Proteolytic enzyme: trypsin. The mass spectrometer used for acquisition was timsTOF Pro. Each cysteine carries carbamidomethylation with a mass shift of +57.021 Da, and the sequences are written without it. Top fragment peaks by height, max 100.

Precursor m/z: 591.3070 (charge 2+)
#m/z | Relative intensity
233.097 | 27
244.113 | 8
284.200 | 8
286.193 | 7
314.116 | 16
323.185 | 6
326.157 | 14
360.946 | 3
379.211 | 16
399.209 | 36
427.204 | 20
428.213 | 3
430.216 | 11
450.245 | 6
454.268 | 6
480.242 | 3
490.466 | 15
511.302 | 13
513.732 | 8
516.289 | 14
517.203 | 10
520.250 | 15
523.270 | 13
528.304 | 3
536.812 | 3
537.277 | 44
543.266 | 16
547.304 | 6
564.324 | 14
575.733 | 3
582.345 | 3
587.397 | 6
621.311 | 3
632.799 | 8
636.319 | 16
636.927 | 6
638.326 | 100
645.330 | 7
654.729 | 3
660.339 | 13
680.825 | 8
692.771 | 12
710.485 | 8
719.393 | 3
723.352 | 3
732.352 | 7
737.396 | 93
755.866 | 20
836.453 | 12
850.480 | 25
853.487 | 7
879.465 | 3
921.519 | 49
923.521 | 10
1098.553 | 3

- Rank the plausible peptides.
  1. EMALVTSAGFR [near certain, 99%]

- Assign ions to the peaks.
  233.097 (a2) | 284.200 (internal ALV) | 314.116 (b3-H2O) | 379.211 (y3) | 427.204 (b4-H2O) | 450.245 (y4) | 520.250 (y5-NH3) | 537.277 (y5) | 621.311 (y6-NH3) | 638.326 (y6) | 645.330 (b6) | 719.393 (y7-H2O) | 732.352 (b7) | 737.396 (y7) | 850.480 (y8) | 921.519 (y9)

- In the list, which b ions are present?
  b6 and b7.

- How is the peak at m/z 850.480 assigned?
  At m/z 850.480 the ion is y8, which denotes the last 8 residues (LVTSAGFR), charge 1+.